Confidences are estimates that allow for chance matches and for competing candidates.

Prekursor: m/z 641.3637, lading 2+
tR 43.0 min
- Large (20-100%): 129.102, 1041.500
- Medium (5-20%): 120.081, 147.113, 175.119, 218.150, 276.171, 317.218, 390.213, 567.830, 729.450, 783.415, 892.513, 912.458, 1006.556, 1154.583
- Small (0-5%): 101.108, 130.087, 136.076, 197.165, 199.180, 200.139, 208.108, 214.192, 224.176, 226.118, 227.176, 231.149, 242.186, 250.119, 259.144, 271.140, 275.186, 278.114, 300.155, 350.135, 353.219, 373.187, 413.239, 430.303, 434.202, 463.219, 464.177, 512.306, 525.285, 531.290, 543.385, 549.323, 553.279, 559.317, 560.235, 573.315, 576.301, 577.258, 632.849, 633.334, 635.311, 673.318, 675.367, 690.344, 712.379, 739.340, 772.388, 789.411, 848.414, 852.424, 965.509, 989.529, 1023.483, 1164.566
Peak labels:
147.113: y1 +K
218.150: y2 +A
317.218: y3 +V
430.303: y4 +L
543.385: y5 +I
729.450: y7 +GE
892.513: y8 +Y
1006.556: y9 +N
567.830: y10++ +K
276.171: b2 +FK
390.213: b3 +N
553.279: b4 +Y
739.340: b6 +GE
852.424: b7 +I
965.509: b8 +L
129.102: y1-H2O
130.087: y1-NH3
200.139: y2-H2O
989.529: y9-NH3
559.317: y10-NH3++
259.144: b2-NH3
373.187: b3-NH3
525.285: a4
632.849: p-NH3++
300.155: internal-GEI
350.135: internal-YGE
413.239: internal-GEIL
463.219: internal-YGEI
464.177: internal-NYGE
101.108: Imm-K
120.081: Imm-F
136.076: Imm-Y
Peptide matches:
- FKNYGEILVAK, 99%
Precursor error: -0.0 ppm; Bond coverage: 9 of 10; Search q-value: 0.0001; Measured neutral mass: 1280.713 Da
Likely co-fragmented peptide: KIEEAYNFIR/2 at m/z 641.84, with y1 175.119, b2 242.186, y5 712.379, y6 783.415, b7 848.414, y7 912.458, y8 1041.500, y9 1154.583

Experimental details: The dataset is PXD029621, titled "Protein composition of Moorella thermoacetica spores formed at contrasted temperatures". Sample organism: Moorella thermoacetica ATCC 39073. Experimental condition: strain: ATCC 39073; material: spores; treatment: sporulation at 55 °C; medium: meat liver agar; extract: total spore protein extract. Proteins were cut into peptides with trypsin. Fragment spectra were generated by HCD and measured on Exactive Plus.